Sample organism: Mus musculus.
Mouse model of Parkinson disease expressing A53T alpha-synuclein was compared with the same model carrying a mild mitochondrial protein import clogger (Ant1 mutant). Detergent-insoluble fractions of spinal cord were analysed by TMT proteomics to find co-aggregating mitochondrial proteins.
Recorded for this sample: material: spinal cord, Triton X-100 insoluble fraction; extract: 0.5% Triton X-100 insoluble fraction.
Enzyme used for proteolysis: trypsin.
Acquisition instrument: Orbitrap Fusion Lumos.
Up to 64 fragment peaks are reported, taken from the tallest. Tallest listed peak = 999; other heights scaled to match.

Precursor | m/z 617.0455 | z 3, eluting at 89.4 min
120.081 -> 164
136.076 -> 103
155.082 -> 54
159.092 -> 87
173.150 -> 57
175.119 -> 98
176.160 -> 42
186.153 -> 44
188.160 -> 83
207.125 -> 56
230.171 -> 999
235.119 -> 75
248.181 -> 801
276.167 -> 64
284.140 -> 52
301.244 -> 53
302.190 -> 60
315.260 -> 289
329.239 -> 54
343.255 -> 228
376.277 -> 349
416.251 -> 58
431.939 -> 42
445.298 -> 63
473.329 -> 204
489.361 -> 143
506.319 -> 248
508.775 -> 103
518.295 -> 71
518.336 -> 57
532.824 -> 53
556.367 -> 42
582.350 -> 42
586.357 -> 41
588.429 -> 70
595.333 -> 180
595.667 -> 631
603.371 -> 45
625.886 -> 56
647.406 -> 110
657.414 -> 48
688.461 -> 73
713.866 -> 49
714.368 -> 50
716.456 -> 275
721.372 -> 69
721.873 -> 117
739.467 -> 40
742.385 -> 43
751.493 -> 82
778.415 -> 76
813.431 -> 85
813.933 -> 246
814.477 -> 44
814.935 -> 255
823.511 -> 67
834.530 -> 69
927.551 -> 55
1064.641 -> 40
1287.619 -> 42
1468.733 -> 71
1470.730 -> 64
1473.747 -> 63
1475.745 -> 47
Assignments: y1 (175.119), y5 (823.511), y7^2 (518.336), b1 (416.251), b3 (586.357), b6 (927.551), W immonium (159.092), whole tag (230.171)
Matches: {"(tmt)-WIGLDLVHGK(tmt)PR": "90%"}
Elemental formula: C81[13C]8H143N21[15N]2O19; Precursor mass error: +0.4 ppm; Backbone bonds with an ion: 6 of 11; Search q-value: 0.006; Measured neutral mass: 1848.115 Da